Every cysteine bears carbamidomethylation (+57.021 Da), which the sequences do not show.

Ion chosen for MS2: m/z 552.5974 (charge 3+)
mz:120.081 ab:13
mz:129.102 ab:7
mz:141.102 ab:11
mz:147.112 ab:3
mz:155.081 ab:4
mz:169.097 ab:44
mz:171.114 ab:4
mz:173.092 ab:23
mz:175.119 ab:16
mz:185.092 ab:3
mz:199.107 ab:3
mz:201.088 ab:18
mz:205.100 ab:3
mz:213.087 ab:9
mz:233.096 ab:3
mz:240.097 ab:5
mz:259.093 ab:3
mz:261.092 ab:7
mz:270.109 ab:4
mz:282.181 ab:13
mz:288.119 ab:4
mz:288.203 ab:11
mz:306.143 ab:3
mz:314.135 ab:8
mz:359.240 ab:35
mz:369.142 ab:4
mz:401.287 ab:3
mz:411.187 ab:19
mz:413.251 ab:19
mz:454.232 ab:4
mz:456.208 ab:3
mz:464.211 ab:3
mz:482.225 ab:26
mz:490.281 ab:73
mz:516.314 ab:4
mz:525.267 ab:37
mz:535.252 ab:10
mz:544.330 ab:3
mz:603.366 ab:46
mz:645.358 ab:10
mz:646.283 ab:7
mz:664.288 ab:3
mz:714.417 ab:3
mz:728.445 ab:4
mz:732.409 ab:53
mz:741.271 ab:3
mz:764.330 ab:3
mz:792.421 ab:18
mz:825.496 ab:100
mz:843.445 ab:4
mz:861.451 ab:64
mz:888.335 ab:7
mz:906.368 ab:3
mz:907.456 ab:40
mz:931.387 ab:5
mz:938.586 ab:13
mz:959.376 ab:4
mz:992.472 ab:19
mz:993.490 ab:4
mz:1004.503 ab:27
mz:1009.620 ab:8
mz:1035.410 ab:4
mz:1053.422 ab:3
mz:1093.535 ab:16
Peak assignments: 175.119 [y1], 288.203 [y2], 359.240 [y3], 490.281 [y4], 603.366 [y5], 732.409 [y6], 861.451 [y7], 1093.535 [y9], 201.088 [b2], 288.119 [b3], 664.288 [b7], 1053.422 [b10], 843.445 [y7-H2O], 270.109 [b3-H2O], 646.283 [b7-H2O], 906.368 [b9-H2O], 1035.410 [b10-H2O], 173.092 [a2], 205.100 [int. TM-CO], 233.096 [int. TM], 259.093 [int. EE], 261.092 [int. ME], 306.143 [int. GFT], 120.081 [immonium F]
Leading candidate: AESAGFTMEELMALR, almost certain, 99%
Modified residues: none; Chemical formula: C70H114N18O24S2; Monoisotopic mass: 1654.7695 Da; Precursor error: +0.5 ppm; Intensity explained: 45%; Bonds covered: 11 of 14; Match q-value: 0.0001; Protein: Alpha-2-macroglobulin receptor-associated protein (LOC113496681, A0A7E5VTW7); Taxon: Trichoplusia ni; Precursor neutral mass: 1654.770 Da

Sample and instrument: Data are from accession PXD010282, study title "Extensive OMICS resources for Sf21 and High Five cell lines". Organisms in this study: Spodoptera frugiperda and Trichoplusia ni. The sample: strain: High Five; material: cells; extract: tryptic peptides, high pH reversed-phase prefractionated; method: MaxQuant Andromeda peak list, HCD FTMS. Protein cleavage by trypsin. Charge deconvolution was applied to those fragments whose charge was readable.